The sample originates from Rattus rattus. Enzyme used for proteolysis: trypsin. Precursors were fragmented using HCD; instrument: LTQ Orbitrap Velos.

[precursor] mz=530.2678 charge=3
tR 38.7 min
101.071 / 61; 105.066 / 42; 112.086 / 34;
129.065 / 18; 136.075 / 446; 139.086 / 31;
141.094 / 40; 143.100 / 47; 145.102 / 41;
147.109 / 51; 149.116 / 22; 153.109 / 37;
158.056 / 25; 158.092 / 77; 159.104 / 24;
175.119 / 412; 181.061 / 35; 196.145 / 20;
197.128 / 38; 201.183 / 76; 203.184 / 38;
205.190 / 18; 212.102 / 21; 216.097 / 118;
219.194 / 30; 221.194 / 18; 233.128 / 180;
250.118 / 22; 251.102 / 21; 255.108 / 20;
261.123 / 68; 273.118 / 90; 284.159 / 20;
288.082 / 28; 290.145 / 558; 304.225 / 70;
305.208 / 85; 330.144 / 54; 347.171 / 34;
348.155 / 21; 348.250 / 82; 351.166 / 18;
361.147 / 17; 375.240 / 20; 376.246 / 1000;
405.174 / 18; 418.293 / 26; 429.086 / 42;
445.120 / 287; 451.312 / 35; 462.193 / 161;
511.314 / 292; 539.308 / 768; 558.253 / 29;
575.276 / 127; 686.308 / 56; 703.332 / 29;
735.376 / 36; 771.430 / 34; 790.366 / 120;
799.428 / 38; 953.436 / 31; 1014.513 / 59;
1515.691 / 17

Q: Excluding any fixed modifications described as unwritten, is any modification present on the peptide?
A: Yes, the peptide has an iTRAQ 8-plex tag on the N-terminus.

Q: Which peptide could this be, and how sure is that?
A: [iTRAQ8plex]-AYPYSQIGDDR - very high

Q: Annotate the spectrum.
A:
| m/z | ion |
|---|---|
| 101.071 | immonium Q |
| 112.086 | immonium R-17 |
| 136.075 | immonium Y |
| 158.092 | y1-17 |
| 175.119 | y1 |
| 216.097 | int. SQ |
| 233.128 | int. YP-28 |
| 251.102 | int. YS |
| 261.123 | int. YP |
| 273.118 | y2-17 |
| 288.082 | int. GDD |
| 290.145 | y2 |
| 305.208 | intact tag |
| 330.144 | int. PYS-18 |
| 348.155 | int. PYS |
| 348.250 | a1 |
| 376.246 | b1 |
| 405.174 | y3 |
| 462.193 | y4 |
| 511.314 | a2 |
| 539.308 | b2 |
| 558.253 | y5-17 |
| 575.276 | y5 |
| 686.308 | y6-17 |
| 703.332 | y6 |
| 771.430 | a4 |
| 790.366 | y7 |
| 799.428 | b4 |
| 953.436 | y8 |
| 1014.513 | b6 |

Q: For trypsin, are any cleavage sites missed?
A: None were missed.